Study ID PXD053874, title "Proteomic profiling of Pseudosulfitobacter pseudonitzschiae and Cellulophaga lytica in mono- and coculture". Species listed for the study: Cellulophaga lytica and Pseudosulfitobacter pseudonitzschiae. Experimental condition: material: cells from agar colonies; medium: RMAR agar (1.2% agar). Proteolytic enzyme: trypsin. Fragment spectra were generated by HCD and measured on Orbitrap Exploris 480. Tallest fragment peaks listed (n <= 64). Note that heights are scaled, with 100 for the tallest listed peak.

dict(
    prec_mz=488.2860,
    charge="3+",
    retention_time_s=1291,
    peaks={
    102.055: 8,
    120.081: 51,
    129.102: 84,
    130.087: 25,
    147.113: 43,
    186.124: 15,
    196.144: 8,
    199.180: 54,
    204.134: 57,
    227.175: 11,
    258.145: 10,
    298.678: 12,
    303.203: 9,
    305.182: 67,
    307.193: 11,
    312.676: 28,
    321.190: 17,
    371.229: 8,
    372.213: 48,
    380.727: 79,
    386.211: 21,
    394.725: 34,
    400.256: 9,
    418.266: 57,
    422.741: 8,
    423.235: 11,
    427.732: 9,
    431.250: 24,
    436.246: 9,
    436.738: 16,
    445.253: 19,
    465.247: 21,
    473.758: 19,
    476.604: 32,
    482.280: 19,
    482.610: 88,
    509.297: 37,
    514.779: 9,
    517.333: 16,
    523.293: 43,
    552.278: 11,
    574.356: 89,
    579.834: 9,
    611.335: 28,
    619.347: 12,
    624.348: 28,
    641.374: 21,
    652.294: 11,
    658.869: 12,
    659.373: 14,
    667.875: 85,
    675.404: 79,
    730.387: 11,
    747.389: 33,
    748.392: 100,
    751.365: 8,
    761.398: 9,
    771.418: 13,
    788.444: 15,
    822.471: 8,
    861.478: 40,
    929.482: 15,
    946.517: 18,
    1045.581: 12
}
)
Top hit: KIRNEFTGVLTGK
Conf.: 0.99
PTMs: none
Chemical formula: C65H111N19O19
Calculated monoisotopic mass: 1461.8304 Da
Precursor mass error: +4.0 ppm
Intensity explained: 68%
Bond coverage: 10 of 12
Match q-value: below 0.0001
Source protein: Glutamate dehydrogenase (Celly_1066, F0REU0)
Measured neutral mass: 1461.836 Da
Marked peaks: y1 at 147.113, y2 at 204.134, y3 at 305.182, y4 at 418.266, y5 at 517.333, y6 at 574.356, y7 at 675.404, y8 at 822.471, y11++ at 611.335, y12++ at 667.875, b5 at 641.374, b5++ at 321.190, b6 at 788.444, b6++ at 394.725, b7++ at 445.253, b8 at 946.517, b8++ at 473.758, b9 at 1045.581, b9++ at 523.293, b10++ at 579.834, b12++ at 658.869, y1-H2O at 129.102, y1-NH3 at 130.087, y2-H2O at 186.124, y4-H2O at 400.256, b5-NH3 at 624.348, b5-NH3++ at 312.676, b6-NH3 at 771.418, b6-NH3++ at 386.211, b7-H2O++ at 436.246, b7-NH3++ at 436.738, b8-NH3 at 929.482, b8-NH3++ at 465.247, b9-NH3++ at 514.779, p-H2O+++ at 482.280, p-NH3+++ at 482.610, TGV internal at 258.145, TGVL internal at 371.229, imm. E at 102.055, imm. F at 120.081, b12++ M+1 at 659.373